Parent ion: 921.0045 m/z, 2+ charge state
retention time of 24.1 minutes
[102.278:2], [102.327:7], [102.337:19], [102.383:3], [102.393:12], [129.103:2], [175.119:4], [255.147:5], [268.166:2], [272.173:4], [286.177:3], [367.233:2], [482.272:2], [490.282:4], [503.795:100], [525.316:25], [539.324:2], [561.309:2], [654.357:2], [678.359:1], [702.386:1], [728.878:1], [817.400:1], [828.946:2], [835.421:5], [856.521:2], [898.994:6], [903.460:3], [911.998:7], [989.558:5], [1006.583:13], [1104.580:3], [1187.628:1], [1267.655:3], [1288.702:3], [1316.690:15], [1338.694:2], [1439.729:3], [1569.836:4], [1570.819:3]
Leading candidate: LATVTAYDPVREPGVPR, probability 99%
Elemental formula: C82H133N23O25
Calculated monoisotopic mass: 1839.9843 Da
Precursor error: +5.5 ppm
Explained intensity: 77%
Cleavages seen: 10 of 16
From protein: Hydrogenase, CooU subunit, putative (DVU_2290, Q729Q9)
Organism: Nitratidesulfovibrio vulgaris
Order not shown by the fragments: L1-A2, A6-Y7, P9-R11, P13-V15
Annotation: y1 at 175.119; y2-NH3 at 255.147; b3-H2O at 268.166; y2 at 272.173; b3 at 286.177; b4-H2O at 367.233; internal PVRE at 482.272; y9^2 at 503.795; y5 at 525.316; b6-H2O at 539.324; y10^2 at 561.309; y6 at 654.357; y12^2 at 678.359; b7-H2O at 702.386; y13^2 at 728.878; y15^2 at 828.946; b8 at 835.421; p-H2O^2 at 911.998; y9-NH3 at 989.558; y9 at 1006.583; y10-NH3 at 1104.580; y11-NH3 at 1267.655; a12 at 1288.702; b12 at 1316.690; y12-NH3 at 1338.694; y13-NH3 at 1439.729; b15 at 1569.836

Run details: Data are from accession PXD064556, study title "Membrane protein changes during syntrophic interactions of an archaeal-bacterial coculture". The study covers Nitratidesulfovibrio vulgaris str. Hildenborough and Methanococcus maripaludis S2. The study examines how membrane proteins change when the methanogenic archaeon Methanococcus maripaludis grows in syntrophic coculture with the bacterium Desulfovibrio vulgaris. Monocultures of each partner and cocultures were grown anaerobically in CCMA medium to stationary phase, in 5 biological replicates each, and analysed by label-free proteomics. The sample: material: whole cells; medium: CCMA medium, anaerobic, 37 °C; time: stationary phase. The peptides result from digestion with trypsin. Note that the data were acquired on Orbitrap Exploris 480 with HCD fragmentation.